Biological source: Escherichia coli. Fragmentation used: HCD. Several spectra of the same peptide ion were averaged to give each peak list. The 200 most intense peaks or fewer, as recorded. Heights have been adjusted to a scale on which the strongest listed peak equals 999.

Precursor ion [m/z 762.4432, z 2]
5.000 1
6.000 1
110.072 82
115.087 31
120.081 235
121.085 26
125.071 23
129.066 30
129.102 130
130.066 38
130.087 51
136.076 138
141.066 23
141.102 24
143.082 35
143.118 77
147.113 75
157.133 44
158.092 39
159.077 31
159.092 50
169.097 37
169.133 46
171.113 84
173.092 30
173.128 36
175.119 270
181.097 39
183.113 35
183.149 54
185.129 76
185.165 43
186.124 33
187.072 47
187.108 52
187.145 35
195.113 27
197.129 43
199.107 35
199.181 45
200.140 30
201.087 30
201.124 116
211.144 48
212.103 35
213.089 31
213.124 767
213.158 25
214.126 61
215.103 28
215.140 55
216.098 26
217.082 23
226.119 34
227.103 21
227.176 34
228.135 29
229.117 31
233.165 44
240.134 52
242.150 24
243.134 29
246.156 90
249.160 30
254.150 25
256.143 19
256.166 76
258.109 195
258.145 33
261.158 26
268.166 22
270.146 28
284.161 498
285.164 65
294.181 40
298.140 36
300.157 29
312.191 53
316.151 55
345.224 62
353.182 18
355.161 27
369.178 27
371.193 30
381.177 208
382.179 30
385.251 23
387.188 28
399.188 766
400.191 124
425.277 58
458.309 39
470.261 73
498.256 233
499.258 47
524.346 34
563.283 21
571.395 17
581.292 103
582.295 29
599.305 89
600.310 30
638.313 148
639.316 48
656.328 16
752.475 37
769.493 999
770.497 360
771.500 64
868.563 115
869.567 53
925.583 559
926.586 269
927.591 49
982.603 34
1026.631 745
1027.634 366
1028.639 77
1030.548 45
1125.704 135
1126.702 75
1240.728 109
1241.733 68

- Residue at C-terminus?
  R, arginine.

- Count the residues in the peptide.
  It has 15 residues.

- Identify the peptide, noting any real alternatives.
  (+27.99)-LAADVTGVPTLLVAR (99%)

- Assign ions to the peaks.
  internal AA-CO 115.09, internal TG-H2O 141.07, internal AA 143.08, internal VA-CO 143.12, y1-NH3 158.09, internal TG 159.08, internal VP-CO 169.13, internal VA 171.11, internal VT-CO 173.13, y1 175.12, internal PT-H2O 181.10, internal VT-H2O 183.11, a2 185.13, internal LV-CO 185.17, internal AD 187.07, internal DV-CO 187.11, internal TL-CO 187.15, b2-H2O 195.11, internal VP 197.13, internal PT 199.11, internal LL-CO 199.18, internal VT 201.12, b2 213.12, internal LV 213.16, b2 iso1 214.13, internal DV 215.10, internal TL 215.14, internal LL 227.18, internal VTG-H2O 240.13, y2 246.16, internal GVP 254.15, a3 256.17, internal AAD 258.11, internal VTG 258.15, b3 284.16, b3 iso1 285.16, internal PTL-H2O 294.18, internal DVT-H2O 298.14, internal PTL 312.19, internal DVT 316.15, y3 345.22, a4 371.19, b4-H2O 381.18, b4-H2O iso1 382.18, y7²⁺ 385.25, internal ADVT 387.19, b4 399.19, b4 iso1 400.19, internal PTLL 425.28, y4 458.31, a5 470.26, b5 498.26, b5 iso1 499.26, internal PTLLV 524.35, y5 571.40, b6-H2O 581.29, b6-H2O iso1 582.30, b6 599.31, b6 iso1 600.31, b7-H2O 638.31, b7-H2O iso1 639.32, b7 656.33, y7 769.49, y7 iso1 770.50, y7 iso2 771.50, y8 868.56, y8 iso1 869.57, y9 925.58, y9 iso1 926.59, y9 iso2 927.59, y10 1026.63, y10 iso1 1027.63, y10 iso2 1028.64, y11 1125.70, y11 iso1 1126.70, y12 1240.73, y12 iso1 1241.73

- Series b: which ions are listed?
  b2, b3, b4, b5, b6 and b7.

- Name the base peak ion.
  The ion observed at m/z 769.493 is y7. It represents the last 7 residues (PTLLVAR), charge 1+.

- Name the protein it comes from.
  Isocitrate lyase (aceA, P0A9G6), residues 218 to 232.